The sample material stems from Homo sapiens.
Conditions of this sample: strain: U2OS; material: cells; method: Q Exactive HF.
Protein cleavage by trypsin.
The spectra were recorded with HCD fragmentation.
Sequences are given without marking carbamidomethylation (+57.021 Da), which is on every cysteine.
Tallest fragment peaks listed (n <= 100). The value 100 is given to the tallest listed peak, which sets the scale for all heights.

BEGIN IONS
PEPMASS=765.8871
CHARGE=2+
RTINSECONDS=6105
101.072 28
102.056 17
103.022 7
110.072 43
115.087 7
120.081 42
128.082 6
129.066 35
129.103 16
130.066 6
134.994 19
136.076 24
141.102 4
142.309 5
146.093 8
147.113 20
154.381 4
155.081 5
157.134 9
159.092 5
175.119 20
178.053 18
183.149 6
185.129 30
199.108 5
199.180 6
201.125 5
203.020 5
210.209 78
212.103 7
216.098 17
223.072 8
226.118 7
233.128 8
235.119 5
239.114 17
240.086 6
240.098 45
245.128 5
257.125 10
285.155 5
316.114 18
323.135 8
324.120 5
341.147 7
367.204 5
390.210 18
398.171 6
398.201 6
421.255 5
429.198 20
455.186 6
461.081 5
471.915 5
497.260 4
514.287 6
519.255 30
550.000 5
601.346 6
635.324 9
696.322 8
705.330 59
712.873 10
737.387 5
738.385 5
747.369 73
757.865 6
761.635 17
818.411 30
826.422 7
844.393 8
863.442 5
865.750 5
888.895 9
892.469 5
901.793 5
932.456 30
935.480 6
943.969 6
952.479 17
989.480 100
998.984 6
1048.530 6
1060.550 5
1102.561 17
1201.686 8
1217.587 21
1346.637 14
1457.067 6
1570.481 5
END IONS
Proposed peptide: LAEDLGNLWENTR (99%)
Mods: none | Elemental formula: C66H103N19O23 | Precursor neutral mass: 1529.760 Da | Stretches of unproven order: L1-A2, N11-T12
Labelled peaks: y8 989.480, y5 705.330, y6 818.411, y4 519.255, y7 932.456, b2 185.129, y10 1217.587, y1 175.119, b4 429.198, y3 390.210, internal AED 316.114, y9 1102.561, E immonium 102.056, y11 1346.637, a2 157.134, b7-NH3 696.322, b8 826.422, W immonium 159.092, internal LGN 285.155